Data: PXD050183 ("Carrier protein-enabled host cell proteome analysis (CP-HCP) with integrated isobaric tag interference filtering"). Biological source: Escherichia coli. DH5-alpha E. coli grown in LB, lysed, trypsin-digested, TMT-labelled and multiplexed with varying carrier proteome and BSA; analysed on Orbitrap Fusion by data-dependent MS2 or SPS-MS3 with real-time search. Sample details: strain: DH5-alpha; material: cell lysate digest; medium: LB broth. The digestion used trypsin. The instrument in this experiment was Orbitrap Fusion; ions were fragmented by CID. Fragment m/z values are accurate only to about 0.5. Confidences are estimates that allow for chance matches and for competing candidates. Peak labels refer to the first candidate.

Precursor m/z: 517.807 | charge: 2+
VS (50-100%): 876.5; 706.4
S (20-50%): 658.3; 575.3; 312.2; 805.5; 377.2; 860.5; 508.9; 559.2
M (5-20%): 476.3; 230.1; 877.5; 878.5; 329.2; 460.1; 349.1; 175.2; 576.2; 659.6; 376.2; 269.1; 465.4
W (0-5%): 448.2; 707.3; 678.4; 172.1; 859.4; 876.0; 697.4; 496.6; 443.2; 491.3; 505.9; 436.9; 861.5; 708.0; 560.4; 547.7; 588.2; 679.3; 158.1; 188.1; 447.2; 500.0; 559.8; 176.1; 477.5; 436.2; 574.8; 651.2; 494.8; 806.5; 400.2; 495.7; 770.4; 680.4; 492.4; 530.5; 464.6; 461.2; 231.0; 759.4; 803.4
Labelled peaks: 175.2 is y1+; 329.2 is y3+; 460.1 is y4+; 559.2 is y5+; 658.3 is y6+; 377.2 is b1+; 476.3 is b2+; 575.3 is b3+; 706.4 is b4+; 803.4 is b5+; 860.5 is b6+; 158.1 is y1-NH3+; 312.2 is y3-NH3+; 443.2 is y4-NH3+; 349.1 is a1+; 448.2 is a2+; 678.4 is a4+; 508.9 is precursor-H2O++; 461.2 is y4+ isotope; 477.5 is b2+ isotope; 576.2 is b3+ isotope; 707.3 is b4+ isotope; 861.5 is b6+ isotope
Putative peptide: (tmt)-FVVMPGR
Confidence: 99%
Modified residues: a TMT 6/10/11-plex tag on the N-terminus | Elemental formula: C45[13C]4H80N11[15N]O10S | Explained intensity: 57% | Backbone bonds with an ion: 6 of 6 | Protein match: Glucans biosynthesis protein G (mdoG, P67556) | Protein positions: 220-226 | Taxon: Escherichia coli | Residues whose order the peaks leave open: none